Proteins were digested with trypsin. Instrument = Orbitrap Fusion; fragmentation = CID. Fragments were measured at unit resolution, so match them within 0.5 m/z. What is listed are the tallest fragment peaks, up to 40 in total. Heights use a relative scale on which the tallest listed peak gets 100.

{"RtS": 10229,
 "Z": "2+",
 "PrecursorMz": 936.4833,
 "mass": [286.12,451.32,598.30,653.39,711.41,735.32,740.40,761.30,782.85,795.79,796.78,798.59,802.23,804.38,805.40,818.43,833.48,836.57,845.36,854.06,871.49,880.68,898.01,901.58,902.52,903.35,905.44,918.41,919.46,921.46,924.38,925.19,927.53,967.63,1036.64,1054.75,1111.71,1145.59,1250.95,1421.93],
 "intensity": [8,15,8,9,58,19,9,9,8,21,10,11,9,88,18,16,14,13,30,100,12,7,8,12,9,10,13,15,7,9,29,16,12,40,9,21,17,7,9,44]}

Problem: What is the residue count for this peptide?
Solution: Peptide length = 14 residues.

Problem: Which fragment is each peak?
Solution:
- 451.32: y(3) +WVF
- 761.30: y(6) +PNV
- 818.43: y(7) +G
- 905.44: y(8) +S
- 1250.95: y(11) +LTM
- 735.32: b(4)
- 836.57: b(5) +T
- 967.63: b(6) +M
- 1054.75: b(7) +S
- 1111.71: b(8) +G
- 1421.93: b(11) +PNV
- 1036.64: y(9) or b(7)-H2O
- 927.53: p-H2O++

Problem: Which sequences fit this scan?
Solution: [TMT6plex]-TYQLTMSGPNVWVF (prob. 99%)

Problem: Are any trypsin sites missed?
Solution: Missed cleavages: none.

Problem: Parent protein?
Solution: Uncharacterized protein (PAPYR_5406, A0ABQ8UI14), residues 287 to 300.

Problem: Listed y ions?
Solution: y3, y6, y7, y8 and y11.